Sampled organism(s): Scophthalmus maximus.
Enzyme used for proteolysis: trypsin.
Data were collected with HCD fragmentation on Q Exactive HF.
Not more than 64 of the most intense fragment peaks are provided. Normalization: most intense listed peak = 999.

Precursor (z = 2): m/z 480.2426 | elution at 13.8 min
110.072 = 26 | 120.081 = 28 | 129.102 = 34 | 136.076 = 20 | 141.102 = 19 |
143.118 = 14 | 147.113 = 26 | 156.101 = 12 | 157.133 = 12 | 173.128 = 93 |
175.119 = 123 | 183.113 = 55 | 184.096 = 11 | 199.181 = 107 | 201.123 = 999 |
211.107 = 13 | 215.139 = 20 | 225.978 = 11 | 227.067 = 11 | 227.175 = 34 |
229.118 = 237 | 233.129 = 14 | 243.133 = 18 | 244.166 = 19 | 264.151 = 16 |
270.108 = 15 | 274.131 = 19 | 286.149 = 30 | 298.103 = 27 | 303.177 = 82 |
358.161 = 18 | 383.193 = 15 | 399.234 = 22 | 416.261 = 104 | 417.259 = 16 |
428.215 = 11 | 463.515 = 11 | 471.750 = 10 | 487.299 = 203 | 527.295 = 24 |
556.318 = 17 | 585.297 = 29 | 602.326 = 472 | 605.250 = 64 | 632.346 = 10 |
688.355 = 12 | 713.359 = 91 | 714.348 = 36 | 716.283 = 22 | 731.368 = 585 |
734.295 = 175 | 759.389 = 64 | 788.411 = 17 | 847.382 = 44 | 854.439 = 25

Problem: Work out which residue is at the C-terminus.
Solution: Residue: arginine (R).

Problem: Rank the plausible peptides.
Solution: DLEDALQR
Posterior probability: 0.99

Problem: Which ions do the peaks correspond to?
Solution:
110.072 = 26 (?) | 120.081 = 28 (?) | 129.102 = 34 (?) | 136.076 = 20 (?) | 141.102 = 19 (?) |
143.118 = 14 (?) | 147.113 = 26 (?) | 156.101 = 12 (?) | 157.133 = 12 (?) | 173.128 = 93 (?) |
175.119 = 123 (y1) | 183.113 = 55 (?) | 184.096 = 11 (?) | 199.181 = 107 (?) | 201.123 = 999 (a2) |
211.107 = 13 (b2-H2O) | 215.139 = 20 (int(LE-CO)) | 225.978 = 11 (?) | 227.067 = 11 (?) | 227.175 = 34 (?) |
229.118 = 237 (b2) | 233.129 = 14 (?) | 243.133 = 18 (int(LE)) | 244.166 = 19 (?) | 264.151 = 16 (?) |
270.108 = 15 (?) | 274.131 = 19 (?) | 286.149 = 30 (y2-NH3) | 298.103 = 27 (?) | 303.177 = 82 (y2) |
358.161 = 18 (b3) | 383.193 = 15 (?) | 399.234 = 22 (y3-NH3) | 416.261 = 104 (y3) | 417.259 = 16 (?) |
428.215 = 11 (int(DALQ)) | 463.515 = 11 (?) | 471.750 = 10 (?) | 487.299 = 203 (y4) | 527.295 = 24 (?) |
556.318 = 17 (?) | 585.297 = 29 (y5-NH3) | 602.326 = 472 (y5) | 605.250 = 64 (?) | 632.346 = 10 (?) |
688.355 = 12 (?) | 713.359 = 91 (y6-H2O) | 714.348 = 36 (y6-NH3) | 716.283 = 22 (?) | 731.368 = 585 (y6) |
734.295 = 175 (?) | 759.389 = 64 (?) | 788.411 = 17 (?) | 847.382 = 44 (?) | 854.439 = 25 (?)

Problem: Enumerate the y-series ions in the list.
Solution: y1, y2, y3, y4, y5 and y6.